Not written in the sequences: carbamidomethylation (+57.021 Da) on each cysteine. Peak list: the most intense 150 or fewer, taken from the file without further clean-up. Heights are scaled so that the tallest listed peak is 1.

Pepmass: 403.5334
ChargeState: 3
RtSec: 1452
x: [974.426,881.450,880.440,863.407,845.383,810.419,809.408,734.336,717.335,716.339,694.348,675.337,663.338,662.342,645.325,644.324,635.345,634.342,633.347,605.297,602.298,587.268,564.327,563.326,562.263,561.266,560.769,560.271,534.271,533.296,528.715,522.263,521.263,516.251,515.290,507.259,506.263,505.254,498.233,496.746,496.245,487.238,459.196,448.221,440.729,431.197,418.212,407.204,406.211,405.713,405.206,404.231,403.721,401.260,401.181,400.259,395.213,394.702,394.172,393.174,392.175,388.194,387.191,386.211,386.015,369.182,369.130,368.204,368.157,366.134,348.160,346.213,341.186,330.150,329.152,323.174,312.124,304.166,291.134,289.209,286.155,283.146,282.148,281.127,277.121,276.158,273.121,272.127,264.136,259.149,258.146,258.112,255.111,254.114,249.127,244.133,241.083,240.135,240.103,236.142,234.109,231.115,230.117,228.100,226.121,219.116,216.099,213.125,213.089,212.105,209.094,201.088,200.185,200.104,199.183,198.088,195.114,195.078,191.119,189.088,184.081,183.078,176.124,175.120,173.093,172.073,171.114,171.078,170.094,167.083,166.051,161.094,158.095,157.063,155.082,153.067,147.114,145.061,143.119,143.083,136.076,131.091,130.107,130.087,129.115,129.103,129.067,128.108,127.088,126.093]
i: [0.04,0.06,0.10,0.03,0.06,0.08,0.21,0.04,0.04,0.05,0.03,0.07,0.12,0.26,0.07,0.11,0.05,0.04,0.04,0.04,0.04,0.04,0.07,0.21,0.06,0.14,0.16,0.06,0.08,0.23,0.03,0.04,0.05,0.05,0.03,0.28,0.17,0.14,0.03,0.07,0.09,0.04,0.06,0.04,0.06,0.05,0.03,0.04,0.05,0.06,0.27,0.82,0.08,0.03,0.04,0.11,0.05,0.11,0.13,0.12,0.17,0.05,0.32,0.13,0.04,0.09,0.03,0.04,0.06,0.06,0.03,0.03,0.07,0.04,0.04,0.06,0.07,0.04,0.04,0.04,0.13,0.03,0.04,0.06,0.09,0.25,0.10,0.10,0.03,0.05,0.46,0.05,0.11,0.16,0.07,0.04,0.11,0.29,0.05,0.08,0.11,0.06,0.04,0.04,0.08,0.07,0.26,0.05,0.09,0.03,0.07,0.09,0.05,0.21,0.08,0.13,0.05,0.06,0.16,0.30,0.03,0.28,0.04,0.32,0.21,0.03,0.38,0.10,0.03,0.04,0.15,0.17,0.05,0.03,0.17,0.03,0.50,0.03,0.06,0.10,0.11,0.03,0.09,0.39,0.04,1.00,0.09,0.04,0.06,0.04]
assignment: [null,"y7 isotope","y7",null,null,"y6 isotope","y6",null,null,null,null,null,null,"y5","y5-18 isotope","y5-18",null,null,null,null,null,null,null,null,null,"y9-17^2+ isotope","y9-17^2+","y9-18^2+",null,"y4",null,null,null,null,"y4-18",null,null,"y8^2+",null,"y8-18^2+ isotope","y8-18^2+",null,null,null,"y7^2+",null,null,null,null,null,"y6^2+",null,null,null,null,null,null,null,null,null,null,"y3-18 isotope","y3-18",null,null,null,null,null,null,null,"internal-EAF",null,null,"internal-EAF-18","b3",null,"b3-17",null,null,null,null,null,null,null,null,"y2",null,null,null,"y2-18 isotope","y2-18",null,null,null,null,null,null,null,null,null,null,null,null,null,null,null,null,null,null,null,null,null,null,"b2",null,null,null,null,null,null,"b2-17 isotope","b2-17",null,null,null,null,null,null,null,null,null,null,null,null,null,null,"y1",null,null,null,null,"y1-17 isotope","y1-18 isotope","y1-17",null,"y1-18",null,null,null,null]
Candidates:
#1 AQEAFEKEEK, almost certain, 99%
PTMs: none | Molecular formula: C52H81N13O20 | Backbone bonds with an ion: 7 of 9

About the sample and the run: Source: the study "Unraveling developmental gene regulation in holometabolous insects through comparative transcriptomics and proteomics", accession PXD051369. Sample species: Bombyx mori. Sample conditions: material: whole animal; time: egg, freshly laid (white); stage: egg. The sample was digested using trypsin. Mass spectrometer Orbitrap Exploris 480, fragmentation HCD.